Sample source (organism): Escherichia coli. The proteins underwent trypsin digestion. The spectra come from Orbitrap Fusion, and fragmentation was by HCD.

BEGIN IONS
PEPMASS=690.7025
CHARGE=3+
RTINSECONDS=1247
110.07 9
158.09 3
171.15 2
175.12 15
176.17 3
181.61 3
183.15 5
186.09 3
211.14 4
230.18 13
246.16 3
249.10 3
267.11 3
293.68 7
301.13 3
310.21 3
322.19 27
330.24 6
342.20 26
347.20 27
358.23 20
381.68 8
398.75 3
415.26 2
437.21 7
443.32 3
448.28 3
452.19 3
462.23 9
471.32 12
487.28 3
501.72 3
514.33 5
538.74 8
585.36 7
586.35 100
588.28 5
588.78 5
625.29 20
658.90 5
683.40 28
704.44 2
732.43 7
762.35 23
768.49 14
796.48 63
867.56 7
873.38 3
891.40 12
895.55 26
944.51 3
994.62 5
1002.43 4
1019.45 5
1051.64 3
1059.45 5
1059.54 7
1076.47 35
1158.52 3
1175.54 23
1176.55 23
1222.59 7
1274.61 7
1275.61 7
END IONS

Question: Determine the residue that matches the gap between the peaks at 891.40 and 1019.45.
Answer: That is a gap of 128.05, so it matches glutamine (Q) (residue mass 128.06).

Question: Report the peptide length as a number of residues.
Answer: Number of residues: 16.

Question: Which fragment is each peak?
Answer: 175.12 y1, 246.16 y2, 347.20 y3, 462.23 y4, 625.29 y5, 762.35 y6, 381.68 y6(2+), 891.40 y7, 1019.45 y8, 1076.47 y9, 538.74 y9(2+), 1175.54 y10, 588.28 y10(2+), 1274.61 y11, 586.35 b3, 683.40 b4, 796.48 b5, 895.55 b6, 994.62 b7, 1051.64 b8, 158.09 y1-17, 873.38 y7-18, 1002.43 y8-17, 501.72 y8-17(2+), 1059.45 y9-17, 1158.52 y10-17, 867.56 a6, 183.15 int. PL-28, 186.09 int. GQ, 211.14 int. PL, 249.10 int. EH-18, 267.11 int. EH, 301.13 int. HY, 310.21 int. PLV, 452.19 int. GQEH, 110.07 imm(H), 588.78 y10(2+) iso1, 1176.55 y10 iso1, 1275.61 y11 iso1

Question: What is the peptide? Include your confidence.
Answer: [TMT6plex]-QLDPLVVGQEHYDTAR
Confidence in the match: almost certain